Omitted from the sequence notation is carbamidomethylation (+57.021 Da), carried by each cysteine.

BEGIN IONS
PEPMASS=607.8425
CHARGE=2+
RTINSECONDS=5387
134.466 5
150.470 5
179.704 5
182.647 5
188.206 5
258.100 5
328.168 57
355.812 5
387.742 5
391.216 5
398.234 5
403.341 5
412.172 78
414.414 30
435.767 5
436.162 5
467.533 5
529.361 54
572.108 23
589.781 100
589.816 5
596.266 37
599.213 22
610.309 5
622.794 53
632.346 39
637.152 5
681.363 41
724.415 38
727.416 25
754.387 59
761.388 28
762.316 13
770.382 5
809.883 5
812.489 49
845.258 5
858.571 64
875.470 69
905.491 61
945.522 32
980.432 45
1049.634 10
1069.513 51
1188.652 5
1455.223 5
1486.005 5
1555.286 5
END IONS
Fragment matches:
* 945.522 = y7
* 905.491 = b7
Best match: (+42.01)-ARPRPREYK
P(correct): 0.90
Modifications: acetylation on the N-terminus | Calculated mass: 1213.6680 Da | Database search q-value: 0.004 | Organism: Homo sapiens | Residues whose order the peaks leave open: A1-R2, P3-E7, Y8-K9

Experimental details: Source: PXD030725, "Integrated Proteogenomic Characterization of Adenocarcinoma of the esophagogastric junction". The analysed material came from Homo sapiens. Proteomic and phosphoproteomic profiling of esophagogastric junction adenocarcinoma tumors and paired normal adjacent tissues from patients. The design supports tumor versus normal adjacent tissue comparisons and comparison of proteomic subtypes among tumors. Sample conditions: material: esophagogastric junction tissue. Proteins were subjected to digestion with trypsin. The peptides were measured on autoflex.